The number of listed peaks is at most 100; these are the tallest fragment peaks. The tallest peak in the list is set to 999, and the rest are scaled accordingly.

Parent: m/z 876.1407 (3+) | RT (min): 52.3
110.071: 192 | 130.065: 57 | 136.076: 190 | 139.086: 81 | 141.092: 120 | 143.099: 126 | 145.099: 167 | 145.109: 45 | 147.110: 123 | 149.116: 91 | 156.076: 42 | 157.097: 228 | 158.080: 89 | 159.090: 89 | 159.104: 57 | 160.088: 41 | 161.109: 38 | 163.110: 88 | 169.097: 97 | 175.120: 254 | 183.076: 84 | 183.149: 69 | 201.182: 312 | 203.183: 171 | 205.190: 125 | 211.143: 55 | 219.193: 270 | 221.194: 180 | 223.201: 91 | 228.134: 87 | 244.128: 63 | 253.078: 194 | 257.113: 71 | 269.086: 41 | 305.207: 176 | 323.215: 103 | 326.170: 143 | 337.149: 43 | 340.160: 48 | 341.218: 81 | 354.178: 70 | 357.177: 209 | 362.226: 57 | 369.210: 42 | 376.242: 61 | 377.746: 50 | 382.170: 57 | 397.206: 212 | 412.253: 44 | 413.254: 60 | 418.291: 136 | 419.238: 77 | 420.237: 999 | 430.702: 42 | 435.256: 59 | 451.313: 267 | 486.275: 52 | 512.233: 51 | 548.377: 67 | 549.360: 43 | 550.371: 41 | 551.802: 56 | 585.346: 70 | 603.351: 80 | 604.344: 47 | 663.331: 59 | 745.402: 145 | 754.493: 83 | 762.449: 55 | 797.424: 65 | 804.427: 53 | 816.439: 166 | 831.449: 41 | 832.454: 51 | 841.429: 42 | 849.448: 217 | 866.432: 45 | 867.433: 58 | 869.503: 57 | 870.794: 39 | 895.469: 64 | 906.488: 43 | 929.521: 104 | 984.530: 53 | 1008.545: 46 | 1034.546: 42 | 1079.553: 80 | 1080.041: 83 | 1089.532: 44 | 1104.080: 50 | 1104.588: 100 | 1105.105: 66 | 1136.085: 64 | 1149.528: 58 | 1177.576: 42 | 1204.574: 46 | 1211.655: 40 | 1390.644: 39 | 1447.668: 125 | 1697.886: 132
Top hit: [+304.2054]-DPLDALPAGNFNLDDFK[+304.2054]R, very strong, 99%
Theoretical neutral mass: 2625.4012 Da | Explained intensity: 29% | Cleavages seen: 9 of 17 | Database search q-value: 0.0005 | Species: Penaeus vannamei | Order not fixed by the main ion series: P2-D4, P7-F11, N12-L13, F16-K17
Marked peaks:
175.120: y1
754.493: y3
377.746: y3^2
869.503: y4
435.256: y4^2
984.530: y5
1211.655: y7
1697.886: y12
849.448: y12^2
1104.080: y17^2
420.237: b1
745.402: b4
816.439: b5
929.521: b6
326.170: PLD internal
340.160: PAGN internal
397.206: PLDA internal
1104.588: y17^2 M+1

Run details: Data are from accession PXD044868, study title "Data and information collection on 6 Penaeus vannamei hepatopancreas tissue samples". Source organism: Penaeus vannamei. Recorded for this sample: material: hepatopancreas; treatment: white spot syndrome virus infection; time: 12 h post infection. The protein sample was treated with trypsin for digestion. Data were collected on Q Exactive HF.